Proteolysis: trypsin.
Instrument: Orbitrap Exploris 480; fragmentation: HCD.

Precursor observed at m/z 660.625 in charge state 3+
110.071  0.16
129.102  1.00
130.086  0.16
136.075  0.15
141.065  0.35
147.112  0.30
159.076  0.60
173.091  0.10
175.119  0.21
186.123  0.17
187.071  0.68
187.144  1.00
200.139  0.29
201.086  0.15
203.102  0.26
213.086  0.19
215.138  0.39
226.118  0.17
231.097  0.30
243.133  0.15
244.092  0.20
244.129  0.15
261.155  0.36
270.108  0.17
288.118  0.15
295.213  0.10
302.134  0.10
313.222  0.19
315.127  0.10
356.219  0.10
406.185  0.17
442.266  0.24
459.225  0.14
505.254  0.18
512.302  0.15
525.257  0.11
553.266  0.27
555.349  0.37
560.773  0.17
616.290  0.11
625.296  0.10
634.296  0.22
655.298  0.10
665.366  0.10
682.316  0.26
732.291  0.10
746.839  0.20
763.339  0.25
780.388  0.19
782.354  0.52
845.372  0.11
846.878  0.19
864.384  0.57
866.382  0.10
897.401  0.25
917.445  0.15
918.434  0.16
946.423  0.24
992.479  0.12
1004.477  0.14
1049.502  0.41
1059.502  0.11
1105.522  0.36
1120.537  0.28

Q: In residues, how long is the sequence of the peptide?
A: It contains 18 residues.

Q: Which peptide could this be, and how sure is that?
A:
1. GETEAENEAGKTEEVC[+57.0215]AR: 99%

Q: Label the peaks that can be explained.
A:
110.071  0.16 ?
129.102  1.00 ?
130.086  0.16 ?
136.075  0.15 ?
141.065  0.35 ?
147.112  0.30 ?
159.076  0.60 a2
173.091  0.10 ?
175.119  0.21 y1
186.123  0.17 ?
187.071  0.68 b2
187.144  1.00 ?
200.139  0.29 ?
201.086  0.15 ?
203.102  0.26 ?
213.086  0.19 ?
215.138  0.39 ?
226.118  0.17 ?
231.097  0.30 ?
243.133  0.15 ?
244.092  0.20 ?
244.129  0.15 ?
261.155  0.36 ?
270.108  0.17 b3-H2O
288.118  0.15 b3
295.213  0.10 ?
302.134  0.10 int(TEA)
313.222  0.19 ?
315.127  0.10 int(AEN)
356.219  0.10 ?
406.185  0.17 y3
442.266  0.24 ?
459.225  0.14 ?
505.254  0.18 y4
512.302  0.15 ?
525.257  0.11 y9 2+
553.266  0.27 ?
555.349  0.37 ?
560.773  0.17 y10 2+
616.290  0.11 y5-H2O
625.296  0.10 y11 2+
634.296  0.22 y5
655.298  0.10 ?
665.366  0.10 ?
682.316  0.26 y12 2+
732.291  0.10 ?
746.839  0.20 y13 2+
763.339  0.25 y6
780.388  0.19 ?
782.354  0.52 y14 2+
845.372  0.11 ?
846.878  0.19 y15 2+
864.384  0.57 y7
866.382  0.10 ?
897.401  0.25 y16 2+
917.445  0.15 ?
918.434  0.16 ?
946.423  0.24 ?
992.479  0.12 y8
1004.477  0.14 ?
1049.502  0.41 y9
1059.502  0.11 ?
1105.522  0.36 ?
1120.537  0.28 y10

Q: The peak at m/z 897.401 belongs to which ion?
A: The signal at m/z 897.401 corresponds to y16 2+, namely the last 16 residues (TEAENEAGKTEEVCAR), charge 2+.

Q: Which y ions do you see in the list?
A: y1, y3, y4, y5, y6, y7, y8, y9, y10, y11, y12, y13, y14, y15 and y16.